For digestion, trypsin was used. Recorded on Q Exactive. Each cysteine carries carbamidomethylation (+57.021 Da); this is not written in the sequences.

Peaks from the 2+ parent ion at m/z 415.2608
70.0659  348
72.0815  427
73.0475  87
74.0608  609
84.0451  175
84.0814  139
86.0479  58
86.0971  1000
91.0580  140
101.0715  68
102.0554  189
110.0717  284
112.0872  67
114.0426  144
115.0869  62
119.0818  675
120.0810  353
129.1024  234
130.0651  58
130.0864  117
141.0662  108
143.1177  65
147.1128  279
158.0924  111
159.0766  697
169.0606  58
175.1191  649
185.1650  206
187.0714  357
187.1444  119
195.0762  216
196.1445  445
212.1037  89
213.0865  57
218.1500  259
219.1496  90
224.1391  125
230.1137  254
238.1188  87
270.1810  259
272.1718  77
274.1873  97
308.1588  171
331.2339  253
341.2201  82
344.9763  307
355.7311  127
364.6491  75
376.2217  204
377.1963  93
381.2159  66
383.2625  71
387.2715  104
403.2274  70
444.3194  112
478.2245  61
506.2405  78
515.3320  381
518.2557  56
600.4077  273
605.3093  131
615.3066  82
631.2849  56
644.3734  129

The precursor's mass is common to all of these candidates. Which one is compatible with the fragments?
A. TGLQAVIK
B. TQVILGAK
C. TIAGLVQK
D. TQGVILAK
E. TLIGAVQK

Which one? D, TQGVILAK.

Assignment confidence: confident, 99%
Peaks accounted for:
* 72.08 = Imm-V
* 74.06 = a1
* 84.05 = Imm-Q-NH3
* 84.08 = Imm-K-NH3
* 86.10 = Imm-L/I
* 101.07 = Imm-Q
* 129.10 = y1-H2O
* 130.09 = y1-NH3
* 147.11 = y1
* 212.10 = b2-H2O
* 213.09 = b2-NH3
* 218.15 = y2
* 230.11 = b2
* 270.18 = internal-GVI
* 331.23 = y3
* 383.26 = internal-GVIL
* 444.32 = y4
* 600.41 = y6